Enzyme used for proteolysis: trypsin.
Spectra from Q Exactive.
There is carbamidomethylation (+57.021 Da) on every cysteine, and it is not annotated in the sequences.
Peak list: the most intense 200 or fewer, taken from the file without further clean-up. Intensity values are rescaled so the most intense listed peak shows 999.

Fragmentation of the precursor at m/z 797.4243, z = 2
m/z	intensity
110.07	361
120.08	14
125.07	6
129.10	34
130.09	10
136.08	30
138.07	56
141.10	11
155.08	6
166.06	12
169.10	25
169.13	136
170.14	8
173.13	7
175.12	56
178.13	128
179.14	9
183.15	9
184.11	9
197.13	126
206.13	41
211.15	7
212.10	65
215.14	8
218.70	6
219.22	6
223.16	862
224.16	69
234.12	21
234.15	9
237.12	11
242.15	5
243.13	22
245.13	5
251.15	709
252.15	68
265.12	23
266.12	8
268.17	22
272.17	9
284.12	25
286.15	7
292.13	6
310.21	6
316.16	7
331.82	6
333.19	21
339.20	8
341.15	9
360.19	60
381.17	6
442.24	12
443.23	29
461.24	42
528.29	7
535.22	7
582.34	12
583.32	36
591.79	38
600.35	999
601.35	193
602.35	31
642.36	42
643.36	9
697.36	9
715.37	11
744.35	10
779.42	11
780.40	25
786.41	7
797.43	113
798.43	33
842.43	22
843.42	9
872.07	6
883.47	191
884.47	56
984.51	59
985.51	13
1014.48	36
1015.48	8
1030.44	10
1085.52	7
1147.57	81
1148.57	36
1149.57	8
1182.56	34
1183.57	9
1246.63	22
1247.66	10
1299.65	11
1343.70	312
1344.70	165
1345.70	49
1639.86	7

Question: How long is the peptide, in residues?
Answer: Number of residues: 15.

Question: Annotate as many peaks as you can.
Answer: y1 (175.12), y3 (333.19), y6 (600.35), y7 (715.37), y8 (786.41), y9 (883.47), y9^2+ (442.24), y10 (984.51), y11 (1147.57), y13 (1343.70), b2 (251.15), y3-NH3 (316.16), y6-H2O (582.34), y6-NH3 (583.32), y7-H2O (697.36), a2 (223.16), internal PA-CO (141.10), internal PA (169.10), internal PV-CO (169.13), internal LP-CO (183.15), internal PV (197.13), internal LP (211.15), internal YT-CO (237.12), internal YT (265.12), internal PAV (268.17), internal PAD (284.12), internal LPV (310.21), internal PAVA (339.20), internal PVY (360.19), internal PVYT (461.24), H immonium (110.07), Y immonium (136.08), internal PV-CO 13C (170.14), a2 13C (224.16), b2 13C (252.15), internal YT 13C (266.12), y6 13C (601.35), y6 13C2 (602.35), y9 13C (884.47), y10 13C (985.51), y11 13C (1148.57), y11 13C2 (1149.57), y13 13C (1344.70), y13 13C2 (1345.70)

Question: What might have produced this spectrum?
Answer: HLPVYTPADPAVASR
ID confidence: 99%

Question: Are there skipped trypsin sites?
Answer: No.

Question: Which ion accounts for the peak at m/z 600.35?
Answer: For m/z 600.35, the assignment is y6: the last 6 residues (PAVASR), charge 1+.

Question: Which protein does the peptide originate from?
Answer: Transketolase (NCU01328, F5HDV2), residues 346 to 360.

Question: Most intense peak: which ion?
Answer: Peak at m/z 600.35, assigned y6: the last 6 residues (PAVASR), charge 1+.